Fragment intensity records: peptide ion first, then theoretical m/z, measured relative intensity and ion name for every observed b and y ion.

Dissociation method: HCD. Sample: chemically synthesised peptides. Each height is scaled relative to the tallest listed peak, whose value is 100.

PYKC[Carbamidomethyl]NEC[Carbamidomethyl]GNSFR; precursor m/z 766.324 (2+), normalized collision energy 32
1434.5889 <8> [y11] | 1271.5255 <38> [y10] | 1143.4307 <100> [y9] | 983.4000 <36> [y8] | 869.3571 <18> [y7]
792.3345 <3> [b6] | 740.3145 <24> [y6] | 717.7981 <24> [y11^2+] | 663.2919 <2> [b5] | 636.2664 <60> [y10^2+]
580.2838 <13> [y5] | 572.2189 <2> [y9^2+] | 549.2490 <9> [b4] | 523.2623 <3> [y4] | 409.2194 <5> [y3]
389.2183 <7> [b3] | 322.1874 <5> [y2] | 261.1234 <14> [b2] | 175.1190 <9> [y1]

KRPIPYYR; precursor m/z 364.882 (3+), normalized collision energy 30
598.2984 <100> [y4] | 501.2456 <79> [y3] | 495.3402 <22> [b4] | 482.7718 <7> [y7^2+] | 382.2561 <5> [b3]
338.1823 <42> [y2] | 299.6528 <48> [y4^2+] | 296.7001 <6> [b5^2+] | 248.1737 <11> [b4^2+] | 175.1190 <33> [y1]

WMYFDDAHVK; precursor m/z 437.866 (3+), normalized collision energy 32
994.4629 <18> [y8] | 831.3995 <78> [y7] | 743.2858 <1> [b5] | 684.3311 <100> [y6] | 583.2422 <4> [b9^2+]
569.3042 <54> [y5] | 563.2553 <1> [y9^2+] | 497.7351 <6> [y8^2+] | 481.1904 <6> [b3] | 454.2773 <63> [y4]
416.2034 <10> [y7^2+] | 383.2401 <52> [y3] | 342.6692 <7> [y6^2+] | 318.1271 <22> [b2] | 285.1557 <14> [y5^2+]
246.1812 <35> [y2] | 227.6423 <36> [y4^2+] | 192.1237 <20> [y3^2+] | 147.1128 <33> [y1]

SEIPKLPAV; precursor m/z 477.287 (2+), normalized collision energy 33
836.4876 <3> [b8] | 737.4920 <7> [y7] | 668.3978 <7> [b6] | 624.4079 <48> [y6] | 527.3552 <3> [y5]
399.2602 <18> [y4] | 369.2496 <1> [y7^2+] | 330.1660 <5> [b3] | 312.7076 <9> [y6^2+] | 286.1761 <55> [y3]
217.0819 <100> [b2] | 189.1234 <4> [y2] | 118.0863 <11> [y1]